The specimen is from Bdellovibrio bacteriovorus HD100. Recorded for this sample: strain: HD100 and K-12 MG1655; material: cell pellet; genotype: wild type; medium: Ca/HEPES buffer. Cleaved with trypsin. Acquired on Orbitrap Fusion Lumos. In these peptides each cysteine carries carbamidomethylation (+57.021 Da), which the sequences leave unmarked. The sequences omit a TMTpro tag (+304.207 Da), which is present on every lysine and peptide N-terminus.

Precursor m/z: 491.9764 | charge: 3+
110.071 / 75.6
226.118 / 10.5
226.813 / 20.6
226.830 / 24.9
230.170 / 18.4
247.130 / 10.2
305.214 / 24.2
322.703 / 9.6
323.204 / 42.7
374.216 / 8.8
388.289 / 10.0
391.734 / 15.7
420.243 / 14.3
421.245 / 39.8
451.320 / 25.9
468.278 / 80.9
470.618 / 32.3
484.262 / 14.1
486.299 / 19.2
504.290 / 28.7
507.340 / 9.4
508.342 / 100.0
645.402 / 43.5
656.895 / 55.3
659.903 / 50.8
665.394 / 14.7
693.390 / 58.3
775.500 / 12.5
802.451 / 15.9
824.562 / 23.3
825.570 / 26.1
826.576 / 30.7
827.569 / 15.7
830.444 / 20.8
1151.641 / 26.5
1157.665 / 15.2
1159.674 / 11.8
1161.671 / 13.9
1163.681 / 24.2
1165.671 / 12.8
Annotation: 451.32: y1, 775.50: y4, 486.30: precursor-NH3+++, 110.07: immonium H, 305.21: intact tag
Rank 1: TRHPQVK, probability 85%
Modifications: only the fixed ones | Chemical formula: C53[13C]14H114N16[15N]4O16 | Theoretical neutral mass: 1472.9073 Da | Precursor error: +0.1 ppm | Share of listed intensity explained: 14% | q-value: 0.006 | From protein: Conserved two-component system, regulatory protein (Bd3366, Q6MI14) | Location: 70-76 | Organism: Bdellovibrio bacteriovorus | Neutral mass: 1472.907 Da